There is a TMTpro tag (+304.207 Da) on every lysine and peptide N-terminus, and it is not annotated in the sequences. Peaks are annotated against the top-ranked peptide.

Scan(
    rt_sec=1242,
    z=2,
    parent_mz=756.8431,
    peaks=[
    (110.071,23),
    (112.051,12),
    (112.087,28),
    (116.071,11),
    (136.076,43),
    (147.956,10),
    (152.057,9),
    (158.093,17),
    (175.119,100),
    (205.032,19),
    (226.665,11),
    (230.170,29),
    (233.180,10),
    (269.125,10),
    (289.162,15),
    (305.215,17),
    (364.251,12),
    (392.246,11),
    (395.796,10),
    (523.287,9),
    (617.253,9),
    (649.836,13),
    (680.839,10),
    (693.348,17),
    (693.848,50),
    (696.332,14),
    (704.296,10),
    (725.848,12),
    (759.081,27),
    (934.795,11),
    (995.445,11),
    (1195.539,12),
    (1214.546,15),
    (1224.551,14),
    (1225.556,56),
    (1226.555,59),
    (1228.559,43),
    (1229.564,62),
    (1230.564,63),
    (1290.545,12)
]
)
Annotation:
175.119	y1+
136.076	immonium Y
112.087	immonium R-NH3
305.215	tag ion
158.093	y1-NH3+
696.332	y6+
364.251	a1+
392.246	b1+
523.287	b2+
Best hit: SMM[+15.9949]M[+15.9949]SYAAER
Posterior probability: 0.80
Observed mass: 1511.672 Da

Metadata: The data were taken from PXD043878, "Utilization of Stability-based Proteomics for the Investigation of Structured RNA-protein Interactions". Organism: Homo sapiens. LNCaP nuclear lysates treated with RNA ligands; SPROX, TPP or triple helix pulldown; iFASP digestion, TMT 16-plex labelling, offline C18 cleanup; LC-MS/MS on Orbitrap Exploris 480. Experimental condition: strain: LNCaP; material: nuclear lysate. Proteolysis was carried out with trypsin. Which instrument and fragmentation? Orbitrap Exploris 480 and HCD.